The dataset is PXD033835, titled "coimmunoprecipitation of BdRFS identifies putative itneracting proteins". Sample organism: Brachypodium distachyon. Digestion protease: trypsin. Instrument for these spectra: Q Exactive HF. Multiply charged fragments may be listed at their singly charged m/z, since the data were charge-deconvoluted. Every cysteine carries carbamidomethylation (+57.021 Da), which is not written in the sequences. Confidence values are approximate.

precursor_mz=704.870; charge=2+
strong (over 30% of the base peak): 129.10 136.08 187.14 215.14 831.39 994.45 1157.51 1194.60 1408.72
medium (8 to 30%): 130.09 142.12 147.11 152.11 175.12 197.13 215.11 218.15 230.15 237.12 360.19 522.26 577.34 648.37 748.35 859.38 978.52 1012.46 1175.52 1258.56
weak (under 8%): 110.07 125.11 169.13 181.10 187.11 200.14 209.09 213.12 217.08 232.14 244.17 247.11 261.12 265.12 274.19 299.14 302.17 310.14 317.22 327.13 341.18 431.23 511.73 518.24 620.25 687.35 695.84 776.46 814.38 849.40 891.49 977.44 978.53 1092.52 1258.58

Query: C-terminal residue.
K, that is, lysine.

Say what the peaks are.
| m/z | ion |
|---|---|
| 147.11 | y1 |
| 218.15 | y2 |
| 317.22 | y3 |
| 577.34 | y5 |
| 648.37 | y6 |
| 776.46 | y7 |
| 891.49 | y8 |
| 978.52 | y9 |
| 1194.60 | y11 |
| 215.14 | b2 |
| 302.17 | b3 |
| 518.24 | b5 |
| 1092.52 | b10 |
| 129.10 | y1-H2O |
| 130.09 | y1-NH3 |
| 200.14 | y2-H2O |
| 197.13 | b2-H2O |
| 814.38 | b8-H2O |
| 187.14 | a2 |
| 217.08 | SE internal |
| 261.12 | PY internal |
| 360.19 | PYV internal |
| 431.23 | APYV internal |
| 136.08 | immonium Y |

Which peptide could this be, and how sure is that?
TLSESDKAPYVAK
Probability: 99%
Alternative assignments: nothing close

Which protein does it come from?
HMG box domain-containing protein (LOC100838667, I1GV64), residues 83 to 95.

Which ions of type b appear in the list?
b2, b3, b5 and b10.

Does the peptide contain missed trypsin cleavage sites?
missed=1; after K7.